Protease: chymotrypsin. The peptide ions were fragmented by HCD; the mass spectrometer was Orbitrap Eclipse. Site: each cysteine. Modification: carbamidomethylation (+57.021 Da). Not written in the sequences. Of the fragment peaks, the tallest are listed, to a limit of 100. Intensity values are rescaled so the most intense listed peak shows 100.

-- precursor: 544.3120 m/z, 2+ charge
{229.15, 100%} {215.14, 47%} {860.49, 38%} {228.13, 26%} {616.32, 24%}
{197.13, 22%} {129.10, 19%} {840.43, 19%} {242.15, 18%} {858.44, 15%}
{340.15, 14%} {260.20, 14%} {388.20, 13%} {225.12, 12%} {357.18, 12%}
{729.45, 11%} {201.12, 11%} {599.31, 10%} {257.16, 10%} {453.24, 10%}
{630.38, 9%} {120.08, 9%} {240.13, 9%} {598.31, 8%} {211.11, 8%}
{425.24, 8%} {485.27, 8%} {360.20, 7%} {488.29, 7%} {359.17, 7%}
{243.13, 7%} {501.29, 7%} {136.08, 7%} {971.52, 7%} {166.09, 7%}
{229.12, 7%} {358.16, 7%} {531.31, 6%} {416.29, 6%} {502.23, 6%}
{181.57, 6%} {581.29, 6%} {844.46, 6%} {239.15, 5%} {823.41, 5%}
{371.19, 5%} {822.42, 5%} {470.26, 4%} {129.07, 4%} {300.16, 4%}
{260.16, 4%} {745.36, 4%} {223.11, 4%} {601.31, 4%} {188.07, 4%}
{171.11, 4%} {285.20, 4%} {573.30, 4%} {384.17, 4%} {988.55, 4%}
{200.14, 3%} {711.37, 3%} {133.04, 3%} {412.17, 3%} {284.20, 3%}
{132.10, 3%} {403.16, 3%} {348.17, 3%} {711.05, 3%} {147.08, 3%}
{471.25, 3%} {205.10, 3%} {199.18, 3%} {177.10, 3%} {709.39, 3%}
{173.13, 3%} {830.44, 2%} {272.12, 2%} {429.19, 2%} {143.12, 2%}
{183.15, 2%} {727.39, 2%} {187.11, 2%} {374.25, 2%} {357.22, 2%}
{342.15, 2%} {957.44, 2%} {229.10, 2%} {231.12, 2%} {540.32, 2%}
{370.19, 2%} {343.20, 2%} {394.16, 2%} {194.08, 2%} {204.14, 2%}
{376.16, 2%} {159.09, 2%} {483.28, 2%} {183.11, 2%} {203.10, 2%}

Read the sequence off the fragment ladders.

The precursor appears at m/z 544.3120 with charge 2+; its neutral mass is 1086.609 Da.

y series | from C-terminus | start H2O + H+ (19.018):
y1 132.10: +113.08 = L/I
y2 260.20: +128.10 = K
y? 416.29: +156.09 = a gap (could be R, or G + V, in either order)
y? 531.31: +115.02 = D
y? 630.38: +99.07 = V
y? 729.45: +99.07 = V
y? 860.49: +131.04 = M
y? 988.55: +128.06 = Q
Subtract the last y ion from the whole peptide (MH+): 99.07 = V

Here is the b series, read from the N-terminus and starting from a proton (1.007):
b2 228.13: +227.12 = a gap (could be A + R, or L/I + N, or Q + V, in either order)
b3 359.17: +131.04 = M

Combined: VQMVVD[156.09]KL. These steps give only the mass of each gap. Any L could be I.

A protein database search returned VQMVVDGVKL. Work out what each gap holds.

156.09: GV, 156.090 by calculation
The whole peptide comes to 1086.611 Da, against 1086.609 measured.

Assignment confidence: 99%
Explained peaks:
132.10,y1
200.14,a2
211.11,b2-NH3
228.13,b2
260.20,y2
342.15,b3-NH3
359.17,b3
416.29,y4
531.31,y5
630.38,y6
729.45,y7
860.49,y8
971.52,y9-NH3
988.55,y9